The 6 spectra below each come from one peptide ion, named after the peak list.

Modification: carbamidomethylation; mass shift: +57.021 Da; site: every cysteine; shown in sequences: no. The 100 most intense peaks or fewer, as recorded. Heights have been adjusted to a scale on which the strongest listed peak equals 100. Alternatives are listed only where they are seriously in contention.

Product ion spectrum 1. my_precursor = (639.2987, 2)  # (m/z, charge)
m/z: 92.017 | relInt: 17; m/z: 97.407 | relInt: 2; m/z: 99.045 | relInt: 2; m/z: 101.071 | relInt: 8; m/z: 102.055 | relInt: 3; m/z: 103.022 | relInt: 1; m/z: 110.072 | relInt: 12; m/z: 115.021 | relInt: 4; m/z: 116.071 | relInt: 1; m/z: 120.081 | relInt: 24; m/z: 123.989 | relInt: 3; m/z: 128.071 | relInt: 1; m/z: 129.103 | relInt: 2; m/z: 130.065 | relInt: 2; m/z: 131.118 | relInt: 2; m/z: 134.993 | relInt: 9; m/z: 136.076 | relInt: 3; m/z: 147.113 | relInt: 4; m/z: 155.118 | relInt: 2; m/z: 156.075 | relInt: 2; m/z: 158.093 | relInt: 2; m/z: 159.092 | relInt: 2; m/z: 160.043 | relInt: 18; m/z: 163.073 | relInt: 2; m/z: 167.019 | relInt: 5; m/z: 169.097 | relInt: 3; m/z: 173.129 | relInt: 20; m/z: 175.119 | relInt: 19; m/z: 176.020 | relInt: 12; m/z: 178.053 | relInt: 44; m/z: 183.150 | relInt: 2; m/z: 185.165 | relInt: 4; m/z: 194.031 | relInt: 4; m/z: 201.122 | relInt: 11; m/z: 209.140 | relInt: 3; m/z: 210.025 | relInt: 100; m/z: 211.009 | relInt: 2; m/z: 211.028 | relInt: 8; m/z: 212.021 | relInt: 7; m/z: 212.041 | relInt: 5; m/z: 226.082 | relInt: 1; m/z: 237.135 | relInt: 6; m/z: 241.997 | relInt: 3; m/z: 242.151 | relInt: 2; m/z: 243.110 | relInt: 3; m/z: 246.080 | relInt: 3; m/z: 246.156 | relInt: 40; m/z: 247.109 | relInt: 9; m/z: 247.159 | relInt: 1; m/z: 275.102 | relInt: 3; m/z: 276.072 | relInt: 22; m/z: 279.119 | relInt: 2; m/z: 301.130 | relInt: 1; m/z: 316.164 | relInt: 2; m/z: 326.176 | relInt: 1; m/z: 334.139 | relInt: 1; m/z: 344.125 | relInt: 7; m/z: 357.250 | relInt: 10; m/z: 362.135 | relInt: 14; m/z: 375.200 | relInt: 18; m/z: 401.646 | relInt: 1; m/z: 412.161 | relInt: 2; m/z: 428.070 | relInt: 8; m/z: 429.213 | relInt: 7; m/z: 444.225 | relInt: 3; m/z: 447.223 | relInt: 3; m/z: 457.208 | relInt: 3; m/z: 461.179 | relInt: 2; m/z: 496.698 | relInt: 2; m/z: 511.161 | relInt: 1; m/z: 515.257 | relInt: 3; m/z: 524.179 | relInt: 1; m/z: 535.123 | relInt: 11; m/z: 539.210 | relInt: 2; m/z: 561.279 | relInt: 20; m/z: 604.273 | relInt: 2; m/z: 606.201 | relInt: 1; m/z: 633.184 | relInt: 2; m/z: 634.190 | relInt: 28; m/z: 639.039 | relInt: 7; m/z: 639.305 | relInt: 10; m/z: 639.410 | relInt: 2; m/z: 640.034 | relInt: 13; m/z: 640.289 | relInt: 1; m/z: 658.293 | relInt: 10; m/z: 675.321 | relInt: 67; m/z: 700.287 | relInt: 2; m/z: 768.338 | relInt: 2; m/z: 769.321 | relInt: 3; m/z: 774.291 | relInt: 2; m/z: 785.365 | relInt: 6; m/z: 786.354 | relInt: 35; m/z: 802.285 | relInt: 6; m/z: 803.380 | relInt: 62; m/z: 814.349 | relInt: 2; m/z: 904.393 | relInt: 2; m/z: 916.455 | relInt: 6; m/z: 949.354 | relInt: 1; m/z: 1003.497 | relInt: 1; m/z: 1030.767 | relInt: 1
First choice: [-17.0265]-QYSLQNWEAR
Match confidence: confident
Molecular formula: C57H80N16O18 | Monoisotopic mass: 1276.5836 Da | Observed mass: 1276.583 Da
Annotation: 175.119 -> y1, 246.156 -> y2, 375.200 -> y3, 561.279 -> y4, 675.321 -> y5, 803.380 -> y6, 1003.497 -> y8, 275.102 -> b2, 362.135 -> b3, 158.093 -> y1-NH3, 658.293 -> y5-NH3, 785.365 -> y6-H2O, 786.354 -> y6-NH3, 344.125 -> b3-H2O, 457.208 -> b4-H2O, 700.287 -> b6-NH3, 247.109 -> a2, 334.139 -> a3, 101.071 -> immonium Q, 102.055 -> immonium E, 136.076 -> immonium Y, 159.092 -> immonium W, 247.159 -> y2 iso1

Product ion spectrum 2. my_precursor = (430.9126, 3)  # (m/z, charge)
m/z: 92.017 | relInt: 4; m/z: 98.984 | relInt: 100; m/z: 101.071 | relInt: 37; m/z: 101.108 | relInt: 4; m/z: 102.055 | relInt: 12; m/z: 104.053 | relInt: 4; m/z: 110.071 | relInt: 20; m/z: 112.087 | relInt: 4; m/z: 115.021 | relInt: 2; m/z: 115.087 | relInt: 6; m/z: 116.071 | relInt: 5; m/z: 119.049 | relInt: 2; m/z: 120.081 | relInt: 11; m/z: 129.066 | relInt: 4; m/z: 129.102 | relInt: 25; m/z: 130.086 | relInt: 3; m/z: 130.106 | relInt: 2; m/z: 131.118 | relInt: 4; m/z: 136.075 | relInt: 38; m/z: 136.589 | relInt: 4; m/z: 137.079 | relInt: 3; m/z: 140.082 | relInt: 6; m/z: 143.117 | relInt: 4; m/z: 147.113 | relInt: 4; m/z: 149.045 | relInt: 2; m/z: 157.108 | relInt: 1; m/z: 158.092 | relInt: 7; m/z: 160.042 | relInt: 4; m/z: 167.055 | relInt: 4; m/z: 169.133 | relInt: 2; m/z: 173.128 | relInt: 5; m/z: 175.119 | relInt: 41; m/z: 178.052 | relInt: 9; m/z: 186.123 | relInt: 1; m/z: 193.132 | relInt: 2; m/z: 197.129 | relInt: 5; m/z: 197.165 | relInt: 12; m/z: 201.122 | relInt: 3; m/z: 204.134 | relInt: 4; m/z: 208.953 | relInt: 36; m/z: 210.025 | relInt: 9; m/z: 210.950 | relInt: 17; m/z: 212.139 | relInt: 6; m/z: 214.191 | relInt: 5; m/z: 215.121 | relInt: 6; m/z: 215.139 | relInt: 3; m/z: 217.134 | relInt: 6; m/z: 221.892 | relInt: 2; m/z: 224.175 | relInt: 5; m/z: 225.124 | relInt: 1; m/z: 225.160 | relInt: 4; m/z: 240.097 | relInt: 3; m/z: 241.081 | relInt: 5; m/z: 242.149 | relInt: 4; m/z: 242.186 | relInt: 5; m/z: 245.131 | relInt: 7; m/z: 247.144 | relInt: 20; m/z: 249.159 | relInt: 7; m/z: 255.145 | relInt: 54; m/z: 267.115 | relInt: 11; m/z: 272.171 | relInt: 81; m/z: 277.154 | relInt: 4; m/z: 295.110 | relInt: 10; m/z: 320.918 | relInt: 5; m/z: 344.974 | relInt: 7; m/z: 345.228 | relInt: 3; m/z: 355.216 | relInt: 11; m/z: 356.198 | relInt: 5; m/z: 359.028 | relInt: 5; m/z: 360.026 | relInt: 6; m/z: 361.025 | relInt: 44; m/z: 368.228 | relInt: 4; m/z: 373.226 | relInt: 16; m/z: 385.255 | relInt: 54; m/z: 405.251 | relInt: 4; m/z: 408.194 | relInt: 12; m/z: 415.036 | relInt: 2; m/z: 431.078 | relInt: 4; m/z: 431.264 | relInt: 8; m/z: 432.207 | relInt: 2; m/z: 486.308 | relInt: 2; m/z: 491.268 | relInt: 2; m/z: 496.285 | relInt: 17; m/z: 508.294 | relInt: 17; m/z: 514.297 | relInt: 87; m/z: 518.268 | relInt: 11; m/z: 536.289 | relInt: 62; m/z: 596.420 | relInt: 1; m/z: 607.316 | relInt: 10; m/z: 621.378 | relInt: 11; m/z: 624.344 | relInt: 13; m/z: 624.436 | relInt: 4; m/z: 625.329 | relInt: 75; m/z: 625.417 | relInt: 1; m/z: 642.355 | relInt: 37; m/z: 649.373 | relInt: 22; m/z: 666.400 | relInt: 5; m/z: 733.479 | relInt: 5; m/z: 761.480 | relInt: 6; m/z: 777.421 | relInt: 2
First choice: KLMYLQELPR
Match confidence: confident
Molecular formula: C59H99N15O15S | Monoisotopic mass: 1289.7166 Da | Observed mass: 1289.716 Da
Annotation: 175.119 -> y1, 272.171 -> y2, 136.589 -> y2²⁺, 385.255 -> y3, 193.132 -> y3²⁺, 514.297 -> y4, 642.355 -> y5, 242.186 -> b2, 373.226 -> b3, 536.289 -> b4, 649.373 -> b5, 157.108 -> y1-H2O, 158.092 -> y1-NH3, 255.145 -> y2-NH3, 368.228 -> y3-NH3, 496.285 -> y4-H2O, 624.344 -> y5-H2O, 625.329 -> y5-NH3, 224.175 -> b2-H2O, 225.160 -> b2-NH3, 355.216 -> b3-H2O, 356.198 -> b3-NH3, 101.108 -> a1, 214.191 -> a2, 345.228 -> a3, 508.294 -> a4, 621.378 -> a5, 217.134 -> LM-CO internal, 242.149 -> LQ internal, 245.131 -> LM internal, 249.159 -> YL-CO internal, 267.115 -> MY-CO internal, 277.154 -> YL internal, 295.110 -> MY internal, 408.194 -> LMY internal, 101.071 -> immonium Q, 102.055 -> immonium E, 104.053 -> immonium M, 112.087 -> immonium R-NH3, 136.075 -> immonium Y, 137.079 -> immonium Y iso1

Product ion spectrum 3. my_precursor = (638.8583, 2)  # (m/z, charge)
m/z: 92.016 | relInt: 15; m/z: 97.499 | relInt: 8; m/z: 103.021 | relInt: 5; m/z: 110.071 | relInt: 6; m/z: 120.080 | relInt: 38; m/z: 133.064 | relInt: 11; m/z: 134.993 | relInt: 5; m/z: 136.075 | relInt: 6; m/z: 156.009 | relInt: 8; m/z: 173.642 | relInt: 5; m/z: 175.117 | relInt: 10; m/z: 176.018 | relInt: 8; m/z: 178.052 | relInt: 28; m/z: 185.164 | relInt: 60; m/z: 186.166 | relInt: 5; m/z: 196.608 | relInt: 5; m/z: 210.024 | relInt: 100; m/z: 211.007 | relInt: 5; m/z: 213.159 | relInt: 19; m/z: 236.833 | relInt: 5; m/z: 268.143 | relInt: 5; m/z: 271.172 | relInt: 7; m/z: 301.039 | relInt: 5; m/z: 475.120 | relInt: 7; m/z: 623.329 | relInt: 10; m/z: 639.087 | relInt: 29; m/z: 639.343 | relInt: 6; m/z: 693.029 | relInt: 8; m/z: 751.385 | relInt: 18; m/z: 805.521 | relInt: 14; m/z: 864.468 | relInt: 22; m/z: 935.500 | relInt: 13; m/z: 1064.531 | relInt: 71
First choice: VIEALQGMFIR
Match confidence: confident
Molecular formula: C58H97N15O15S | Monoisotopic mass: 1275.7009 Da | Observed mass: 1275.702 Da
Annotation: 175.117 -> y1, 623.329 -> y5, 751.385 -> y6, 864.468 -> y7, 935.500 -> y8, 213.159 -> b2, 271.172 -> y2-NH3, 185.164 -> a2, 120.080 -> immonium F, 186.166 -> a2 iso1

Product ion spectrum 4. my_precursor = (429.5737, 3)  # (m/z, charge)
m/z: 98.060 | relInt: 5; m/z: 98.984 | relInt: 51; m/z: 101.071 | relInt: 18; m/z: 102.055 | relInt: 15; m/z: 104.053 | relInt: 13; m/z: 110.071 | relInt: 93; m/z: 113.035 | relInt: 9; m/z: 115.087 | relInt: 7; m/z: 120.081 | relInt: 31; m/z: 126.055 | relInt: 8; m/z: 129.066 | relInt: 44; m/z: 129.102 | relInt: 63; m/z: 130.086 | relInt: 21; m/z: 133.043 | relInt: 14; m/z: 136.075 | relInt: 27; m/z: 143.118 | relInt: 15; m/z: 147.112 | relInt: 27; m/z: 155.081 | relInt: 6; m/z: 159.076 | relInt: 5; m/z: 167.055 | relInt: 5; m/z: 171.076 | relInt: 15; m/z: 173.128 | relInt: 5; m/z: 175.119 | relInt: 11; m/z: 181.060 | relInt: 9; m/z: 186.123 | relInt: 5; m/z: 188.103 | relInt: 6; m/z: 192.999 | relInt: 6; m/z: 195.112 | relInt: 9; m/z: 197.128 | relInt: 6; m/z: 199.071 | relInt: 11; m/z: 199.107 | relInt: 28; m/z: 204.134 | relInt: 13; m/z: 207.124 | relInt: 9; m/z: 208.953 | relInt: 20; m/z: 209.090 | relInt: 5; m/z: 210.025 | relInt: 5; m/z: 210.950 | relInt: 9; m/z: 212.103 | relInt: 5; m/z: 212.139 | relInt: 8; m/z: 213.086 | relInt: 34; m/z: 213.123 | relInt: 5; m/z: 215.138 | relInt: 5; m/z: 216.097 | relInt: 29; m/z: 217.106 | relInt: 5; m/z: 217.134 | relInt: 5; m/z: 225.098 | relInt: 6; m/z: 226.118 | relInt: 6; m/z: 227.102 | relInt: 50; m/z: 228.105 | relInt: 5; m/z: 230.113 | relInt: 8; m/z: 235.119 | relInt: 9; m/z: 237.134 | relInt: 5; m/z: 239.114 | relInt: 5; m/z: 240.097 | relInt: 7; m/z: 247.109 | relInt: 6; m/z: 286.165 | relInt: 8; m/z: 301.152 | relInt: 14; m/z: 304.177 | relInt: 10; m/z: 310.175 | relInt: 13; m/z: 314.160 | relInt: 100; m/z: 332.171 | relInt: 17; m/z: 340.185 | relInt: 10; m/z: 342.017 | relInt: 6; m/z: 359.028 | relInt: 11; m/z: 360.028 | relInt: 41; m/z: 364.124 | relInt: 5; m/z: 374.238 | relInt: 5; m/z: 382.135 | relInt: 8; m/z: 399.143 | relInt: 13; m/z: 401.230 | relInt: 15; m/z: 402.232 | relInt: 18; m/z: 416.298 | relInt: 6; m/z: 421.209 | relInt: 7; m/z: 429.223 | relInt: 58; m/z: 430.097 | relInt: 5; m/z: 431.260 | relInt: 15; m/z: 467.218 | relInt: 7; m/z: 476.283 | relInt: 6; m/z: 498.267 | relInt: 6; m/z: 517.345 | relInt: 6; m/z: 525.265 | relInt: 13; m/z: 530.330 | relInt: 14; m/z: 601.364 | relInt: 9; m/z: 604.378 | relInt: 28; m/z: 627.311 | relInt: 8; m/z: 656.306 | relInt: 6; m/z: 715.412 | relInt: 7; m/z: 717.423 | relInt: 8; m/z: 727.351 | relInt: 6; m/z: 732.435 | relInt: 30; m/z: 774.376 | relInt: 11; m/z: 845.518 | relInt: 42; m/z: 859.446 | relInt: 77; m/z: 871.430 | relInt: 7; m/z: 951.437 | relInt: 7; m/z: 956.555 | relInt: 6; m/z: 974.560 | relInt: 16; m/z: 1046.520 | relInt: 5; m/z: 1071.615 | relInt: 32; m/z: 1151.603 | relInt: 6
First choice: TNPEIQSTLRK
Match confidence: confident
Molecular formula: C54H95N17O19 | Monoisotopic mass: 1285.6990 Da | Observed mass: 1285.699 Da
Annotation: 147.112 -> y1, 416.298 -> y3, 517.345 -> y4, 604.378 -> y5, 732.435 -> y6, 845.518 -> y7, 974.560 -> y8, 1071.615 -> y9, 216.097 -> b2, 129.102 -> y1-H2O, 130.086 -> y1-NH3, 715.412 -> y6-NH3, 956.555 -> y8-H2O, 199.071 -> b2-NH3, 188.103 -> a2, 101.071 -> immonium Q, 102.055 -> immonium E

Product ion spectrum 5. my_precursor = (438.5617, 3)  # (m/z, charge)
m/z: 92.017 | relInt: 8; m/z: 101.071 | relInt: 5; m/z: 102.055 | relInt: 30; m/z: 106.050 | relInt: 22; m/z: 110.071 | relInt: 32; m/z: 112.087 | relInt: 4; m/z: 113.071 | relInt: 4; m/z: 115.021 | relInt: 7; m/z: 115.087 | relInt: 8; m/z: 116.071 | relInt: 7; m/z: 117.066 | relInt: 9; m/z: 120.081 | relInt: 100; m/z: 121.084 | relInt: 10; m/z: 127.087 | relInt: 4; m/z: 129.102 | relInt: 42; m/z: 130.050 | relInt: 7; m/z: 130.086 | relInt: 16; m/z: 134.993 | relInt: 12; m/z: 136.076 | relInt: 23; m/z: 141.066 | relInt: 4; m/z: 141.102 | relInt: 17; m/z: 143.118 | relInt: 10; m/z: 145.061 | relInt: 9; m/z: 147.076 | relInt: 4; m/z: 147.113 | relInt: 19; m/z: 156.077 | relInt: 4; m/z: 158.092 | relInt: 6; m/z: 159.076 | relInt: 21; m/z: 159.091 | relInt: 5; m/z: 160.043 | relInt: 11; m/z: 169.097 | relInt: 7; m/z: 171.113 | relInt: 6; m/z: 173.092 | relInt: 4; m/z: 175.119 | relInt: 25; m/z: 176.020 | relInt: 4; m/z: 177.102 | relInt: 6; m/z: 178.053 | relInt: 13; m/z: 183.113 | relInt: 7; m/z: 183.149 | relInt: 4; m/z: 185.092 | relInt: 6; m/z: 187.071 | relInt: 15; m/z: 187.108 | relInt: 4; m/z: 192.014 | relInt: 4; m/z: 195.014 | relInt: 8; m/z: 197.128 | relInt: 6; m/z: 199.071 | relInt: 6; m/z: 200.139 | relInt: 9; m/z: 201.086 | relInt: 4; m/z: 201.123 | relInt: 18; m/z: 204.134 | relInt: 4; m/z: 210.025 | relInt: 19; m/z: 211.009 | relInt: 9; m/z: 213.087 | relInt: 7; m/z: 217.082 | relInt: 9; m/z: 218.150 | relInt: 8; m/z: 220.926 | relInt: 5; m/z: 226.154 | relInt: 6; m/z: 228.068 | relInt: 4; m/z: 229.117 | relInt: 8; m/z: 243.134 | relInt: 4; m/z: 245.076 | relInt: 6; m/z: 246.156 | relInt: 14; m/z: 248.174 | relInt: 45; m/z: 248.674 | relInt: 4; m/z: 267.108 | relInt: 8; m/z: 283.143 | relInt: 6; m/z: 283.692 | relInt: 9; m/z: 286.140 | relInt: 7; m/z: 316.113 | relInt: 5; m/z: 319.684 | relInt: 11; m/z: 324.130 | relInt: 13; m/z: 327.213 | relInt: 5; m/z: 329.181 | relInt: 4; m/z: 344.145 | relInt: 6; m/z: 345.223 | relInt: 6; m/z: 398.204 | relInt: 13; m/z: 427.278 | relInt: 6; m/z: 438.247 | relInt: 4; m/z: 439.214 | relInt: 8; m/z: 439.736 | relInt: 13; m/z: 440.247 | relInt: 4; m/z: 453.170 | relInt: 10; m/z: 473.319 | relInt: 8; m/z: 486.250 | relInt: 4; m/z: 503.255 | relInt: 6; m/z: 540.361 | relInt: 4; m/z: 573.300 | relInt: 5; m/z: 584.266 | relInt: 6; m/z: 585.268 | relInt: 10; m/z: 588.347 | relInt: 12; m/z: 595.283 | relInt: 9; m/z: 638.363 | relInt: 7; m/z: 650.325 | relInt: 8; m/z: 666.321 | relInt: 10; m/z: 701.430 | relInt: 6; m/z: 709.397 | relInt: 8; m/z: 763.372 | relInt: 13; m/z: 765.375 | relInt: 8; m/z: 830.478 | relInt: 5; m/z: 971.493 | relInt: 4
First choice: APDAEELDKVAR
Match confidence: probable
Molecular formula: C55H92N16O21 | Monoisotopic mass: 1312.6623 Da | Observed mass: 1312.663 Da
Annotation: 175.119 -> y1, 246.156 -> y2, 345.223 -> y3, 473.319 -> y4, 588.347 -> y5, 701.430 -> y6, 830.478 -> y7, 169.097 -> b2, 158.092 -> y1-NH3, 327.213 -> y3-H2O, 141.102 -> a2, 102.055 -> immonium E, 112.087 -> immonium R-NH3

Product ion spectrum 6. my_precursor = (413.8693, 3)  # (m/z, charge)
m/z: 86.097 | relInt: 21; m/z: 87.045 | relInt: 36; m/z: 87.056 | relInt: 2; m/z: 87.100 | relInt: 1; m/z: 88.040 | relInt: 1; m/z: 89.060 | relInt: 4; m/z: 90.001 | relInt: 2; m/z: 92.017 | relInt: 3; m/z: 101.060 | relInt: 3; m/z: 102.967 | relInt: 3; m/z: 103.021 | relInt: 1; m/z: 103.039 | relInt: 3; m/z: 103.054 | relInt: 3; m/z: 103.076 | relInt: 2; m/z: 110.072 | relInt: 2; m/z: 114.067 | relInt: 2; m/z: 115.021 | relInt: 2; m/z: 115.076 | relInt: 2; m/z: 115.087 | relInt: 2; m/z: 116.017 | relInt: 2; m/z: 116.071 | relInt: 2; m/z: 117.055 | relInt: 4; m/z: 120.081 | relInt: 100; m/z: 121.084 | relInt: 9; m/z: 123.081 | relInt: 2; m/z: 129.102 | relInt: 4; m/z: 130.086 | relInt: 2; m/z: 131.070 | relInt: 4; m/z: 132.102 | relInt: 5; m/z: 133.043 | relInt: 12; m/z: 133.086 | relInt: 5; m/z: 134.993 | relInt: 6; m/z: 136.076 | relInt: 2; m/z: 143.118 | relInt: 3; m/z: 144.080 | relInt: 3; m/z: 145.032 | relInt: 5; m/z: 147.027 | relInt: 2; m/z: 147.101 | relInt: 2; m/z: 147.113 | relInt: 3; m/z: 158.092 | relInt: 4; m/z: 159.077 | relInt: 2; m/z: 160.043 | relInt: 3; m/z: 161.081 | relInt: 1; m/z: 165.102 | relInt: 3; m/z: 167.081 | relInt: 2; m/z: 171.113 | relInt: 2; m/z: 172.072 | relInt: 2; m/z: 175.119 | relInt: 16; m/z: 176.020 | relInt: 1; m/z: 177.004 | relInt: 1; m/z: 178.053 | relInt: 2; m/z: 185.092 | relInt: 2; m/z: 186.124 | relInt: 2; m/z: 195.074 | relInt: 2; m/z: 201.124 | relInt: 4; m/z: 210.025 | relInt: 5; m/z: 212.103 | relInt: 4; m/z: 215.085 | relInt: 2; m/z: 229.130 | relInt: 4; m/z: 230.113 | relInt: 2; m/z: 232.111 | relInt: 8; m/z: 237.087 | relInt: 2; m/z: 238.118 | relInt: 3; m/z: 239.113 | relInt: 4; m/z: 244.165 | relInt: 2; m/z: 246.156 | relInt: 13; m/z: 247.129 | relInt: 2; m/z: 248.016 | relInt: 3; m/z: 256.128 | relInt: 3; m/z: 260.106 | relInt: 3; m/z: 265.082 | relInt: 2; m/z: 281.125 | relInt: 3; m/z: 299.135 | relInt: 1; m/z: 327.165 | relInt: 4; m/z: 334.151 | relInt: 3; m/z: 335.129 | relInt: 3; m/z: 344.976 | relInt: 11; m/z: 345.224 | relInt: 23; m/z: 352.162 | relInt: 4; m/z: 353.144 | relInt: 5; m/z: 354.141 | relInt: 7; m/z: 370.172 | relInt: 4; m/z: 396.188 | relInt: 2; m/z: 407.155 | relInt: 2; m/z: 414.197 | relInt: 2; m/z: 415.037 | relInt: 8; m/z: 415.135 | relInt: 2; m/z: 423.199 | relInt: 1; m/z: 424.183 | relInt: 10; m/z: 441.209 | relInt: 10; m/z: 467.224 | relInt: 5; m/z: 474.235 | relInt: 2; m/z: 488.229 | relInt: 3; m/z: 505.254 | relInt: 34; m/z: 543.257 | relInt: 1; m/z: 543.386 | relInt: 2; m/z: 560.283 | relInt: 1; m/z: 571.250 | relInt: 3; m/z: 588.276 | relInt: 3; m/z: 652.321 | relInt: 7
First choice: NPSAAFFCVAR
Match confidence: confident
Molecular formula: C55H82N16O15S | Monoisotopic mass: 1238.5866 Da | Observed mass: 1238.586 Da
Annotation: 175.119 -> y1, 246.156 -> y2, 345.224 -> y3, 505.254 -> y4, 652.321 -> y5, 212.103 -> b2, 299.135 -> b3, 370.172 -> b4, 441.209 -> b5, 588.276 -> b6, 158.092 -> y1-NH3, 229.130 -> y2-NH3, 488.229 -> y4-NH3, 195.074 -> b2-NH3, 281.125 -> b3-H2O, 352.162 -> b4-H2O, 353.144 -> b4-NH3, 423.199 -> b5-H2O, 424.183 -> b5-NH3, 571.250 -> b6-NH3, 87.056 -> a1, 560.283 -> a6, 143.118 -> VA-CO internal, 159.077 -> SA internal, 167.081 -> PS-H2O internal, 171.113 -> VA internal, 185.092 -> PS internal, 230.113 -> SAA internal, 232.111 -> CV-CO internal, 238.118 -> PSA-H2O internal, 256.128 -> PSA internal, 260.106 -> CV internal, 327.165 -> PSAA internal, 474.235 -> PSAAF internal, 120.081 -> immonium F, 133.043 -> immonium C(cam), 121.084 -> immonium F iso1

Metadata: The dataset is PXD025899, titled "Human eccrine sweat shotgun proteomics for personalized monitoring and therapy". Source organism: Homo sapiens. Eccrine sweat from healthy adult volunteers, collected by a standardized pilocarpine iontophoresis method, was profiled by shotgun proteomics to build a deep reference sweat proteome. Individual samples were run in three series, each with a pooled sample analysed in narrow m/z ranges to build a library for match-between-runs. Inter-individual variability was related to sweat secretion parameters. Protease: trypsin. Instrument | Q Exactive Plus. Peaks come from MaxQuant's processed lists, in which most multiply charged fragments are given as 1+.